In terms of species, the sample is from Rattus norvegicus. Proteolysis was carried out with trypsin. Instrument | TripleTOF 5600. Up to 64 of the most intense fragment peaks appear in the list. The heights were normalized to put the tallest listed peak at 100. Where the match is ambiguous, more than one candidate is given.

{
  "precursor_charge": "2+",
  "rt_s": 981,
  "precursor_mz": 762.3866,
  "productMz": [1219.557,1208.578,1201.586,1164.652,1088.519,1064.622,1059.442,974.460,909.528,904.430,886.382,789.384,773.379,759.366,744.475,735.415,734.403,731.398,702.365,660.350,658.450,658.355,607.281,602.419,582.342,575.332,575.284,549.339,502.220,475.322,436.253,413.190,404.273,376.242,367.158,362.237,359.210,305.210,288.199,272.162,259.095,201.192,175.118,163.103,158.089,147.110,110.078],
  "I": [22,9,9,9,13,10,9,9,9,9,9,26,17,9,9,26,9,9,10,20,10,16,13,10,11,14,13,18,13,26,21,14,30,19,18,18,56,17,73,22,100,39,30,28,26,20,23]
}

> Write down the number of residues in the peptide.
Length: 11 residues.

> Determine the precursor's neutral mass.
Evaluating 2 × (m/z − 1.00728) gives 1522.759 Da.

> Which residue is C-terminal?
R, arginine.

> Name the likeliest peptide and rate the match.
[iTRAQ8plex]-MIADVDTDSPR
Assignment confidence: 0.99
Lower-ranked matches: nothing close

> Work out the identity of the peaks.
y1 at 175.12, y3 at 359.21, b1 at 436.25, b2 at 549.34, y5 at 575.28, b4 at 735.42, y7 at 789.38, y8-H2O at 886.38, y10 at 1088.52

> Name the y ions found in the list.
y1, y3, y5, y7 and y10.